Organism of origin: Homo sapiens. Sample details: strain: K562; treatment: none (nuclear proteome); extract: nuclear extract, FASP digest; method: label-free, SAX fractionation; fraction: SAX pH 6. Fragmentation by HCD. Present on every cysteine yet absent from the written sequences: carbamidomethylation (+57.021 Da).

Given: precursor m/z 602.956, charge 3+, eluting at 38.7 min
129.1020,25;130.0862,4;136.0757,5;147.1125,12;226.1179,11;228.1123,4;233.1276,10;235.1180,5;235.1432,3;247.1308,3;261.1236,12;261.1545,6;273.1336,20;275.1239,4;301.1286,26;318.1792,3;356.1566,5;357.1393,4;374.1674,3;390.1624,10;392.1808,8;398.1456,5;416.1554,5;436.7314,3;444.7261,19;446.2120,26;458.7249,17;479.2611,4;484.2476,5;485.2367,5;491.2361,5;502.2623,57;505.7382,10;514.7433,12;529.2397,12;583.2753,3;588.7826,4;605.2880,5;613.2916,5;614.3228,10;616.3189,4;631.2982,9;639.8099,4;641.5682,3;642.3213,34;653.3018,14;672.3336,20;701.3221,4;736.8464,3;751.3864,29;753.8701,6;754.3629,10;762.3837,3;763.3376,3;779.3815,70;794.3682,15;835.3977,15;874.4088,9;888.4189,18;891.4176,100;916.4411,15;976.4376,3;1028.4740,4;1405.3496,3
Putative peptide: HYDLLHHPYEPSGNK
How sure: 99%
Modified residues: none
Monoisotopic mass: 1805.8485 Da
Matched intensity: 81%
Cleavages seen: 13 of 14
From protein: Cell division cycle 5-like protein (CDC5L, Q99459)
Protein positions: 584-598
Protein's organism: Homo sapiens
Neutral mass: 1805.846 Da
Residues the ladder does not order: P11-S12
Peak identities:
129.1020,25 = y1-18;130.0862,4 = y1-17;136.0757,5 = Imm-Y;147.1125,12 = y1;226.1179,11 = n/a;228.1123,4 = n/a;233.1276,10 = int PY-28;235.1180,5 = int HP;235.1432,3 = n/a;247.1308,3 = int HH-28;261.1236,12 = int PY;261.1545,6 = y2;273.1336,20 = a2;275.1239,4 = int HH;301.1286,26 = b2;318.1792,3 = y3;356.1566,5 = int PSGN;357.1393,4 = n/a;374.1674,3 = n/a;390.1624,10 = int PYE;392.1808,8 = int YDL;398.1456,5 = b3-18;416.1554,5 = b3;436.7314,3 = n/a;444.7261,19 = n/a;446.2120,26 = y8^2;458.7249,17 = b7^2;479.2611,4 = int DLLH;484.2476,5 = y5-18;485.2367,5 = y5-17;491.2361,5 = n/a;502.2623,57 = y5;505.7382,10 = y9-18^2;514.7433,12 = y9^2;529.2397,12 = b4;583.2753,3 = y10^2;588.7826,4 = b9^2;605.2880,5 = n/a;613.2916,5 = y6-18;614.3228,10 = n/a;616.3189,4 = n/a;631.2982,9 = y6;639.8099,4 = y11^2;641.5682,3 = n/a;642.3213,34 = b5;653.3018,14 = b10^2;672.3336,20 = n/a;701.3221,4 = n/a;736.8464,3 = n/a;751.3864,29 = a6;753.8701,6 = y13^2;754.3629,10 = n/a;762.3837,3 = n/a;763.3376,3 = n/a;779.3815,70 = b6;794.3682,15 = y7;835.3977,15 = y14^2;874.4088,9 = n/a;888.4189,18 = n/a;891.4176,100 = y8;916.4411,15 = b7;976.4376,3 = n/a;1028.4740,4 = y9;1405.3496,3 = n/a